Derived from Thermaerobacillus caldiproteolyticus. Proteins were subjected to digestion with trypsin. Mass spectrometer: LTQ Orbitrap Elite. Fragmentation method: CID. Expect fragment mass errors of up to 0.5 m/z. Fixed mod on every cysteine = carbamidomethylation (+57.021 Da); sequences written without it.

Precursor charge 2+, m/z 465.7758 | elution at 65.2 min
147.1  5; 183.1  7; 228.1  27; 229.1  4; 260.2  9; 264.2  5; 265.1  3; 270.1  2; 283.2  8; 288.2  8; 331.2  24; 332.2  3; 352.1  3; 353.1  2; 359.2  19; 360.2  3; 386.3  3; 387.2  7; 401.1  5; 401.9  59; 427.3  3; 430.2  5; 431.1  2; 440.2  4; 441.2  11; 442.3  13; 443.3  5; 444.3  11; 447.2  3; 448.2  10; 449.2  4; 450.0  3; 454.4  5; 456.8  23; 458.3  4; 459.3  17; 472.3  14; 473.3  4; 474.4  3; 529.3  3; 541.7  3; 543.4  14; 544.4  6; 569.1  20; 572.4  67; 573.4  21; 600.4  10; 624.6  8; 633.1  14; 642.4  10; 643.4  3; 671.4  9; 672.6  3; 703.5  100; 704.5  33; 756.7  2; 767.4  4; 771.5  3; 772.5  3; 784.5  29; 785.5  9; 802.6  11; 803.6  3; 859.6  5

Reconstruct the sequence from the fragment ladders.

The precursor appears at m/z 465.7758 with charge 2+; its neutral mass is 929.537 Da.

y series, read from the C-terminus, beginning at water plus a proton (19.018):
y1 147.1: +128.1 = K/Q
y2 260.2: +113.1 = L/I
y3 331.2: +71.0 = A
y4 459.3: +128.1 = K/Q
y5 572.4: +113.1 = L/I
y6 703.5: +131.1 = M
y7 802.6: +99.1 = V
y8 859.6: +57.0 = G
The last y ion falls 70.9 short of MH+, which corresponds to A

b ladder, read from the N-terminal end, beginning with a proton (1.007):
b ion 228.1: +227.1 = maybe A + R, or K/Q + V, or L/I + N; order not shown
b ion 359.2: +131.1 = M
b ion 472.3: +113.1 = L/I
b ion 600.4: +128.1 = K/Q
b ion 671.4: +71.0 = A
b ion 784.5: +113.1 = L/I
From the end of the b ladder to the whole peptide (MH+, less water): 128.0 = K/Q

For the matched peptide, AGVMIQALK, the calculated mass is 929.537 Da. The steps do not tell L from I or K from Q, so the letters chosen there are not shown by the ladders.

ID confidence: 99%
Fragment matches:
  147.1 y(1)+
  228.1 b(3)+
  260.2 y(2)+
  331.2 y(3)+
  359.2 b(4)+
  360.2 b(4)+ isotope
  401.9 y(7)++
  442.3 y(4)-NH3+
  443.3 y(4)-NH3+ isotope
  444.3 a(5)+
  456.8 precursor-H2O++
  459.3 y(4)+
  472.3 b(5)+
  473.3 b(5)+ isotope
  572.4 y(5)+
  573.4 y(5)+ isotope
  600.4 b(6)+
  671.4 b(7)+
  672.6 b(7)+ isotope
  703.5 y(6)+
  704.5 y(6)+ isotope
  767.4 b(8)-NH3+
  784.5 b(8)+
  802.6 y(7)+
  803.6 y(7)+ isotope
  859.6 y(8)+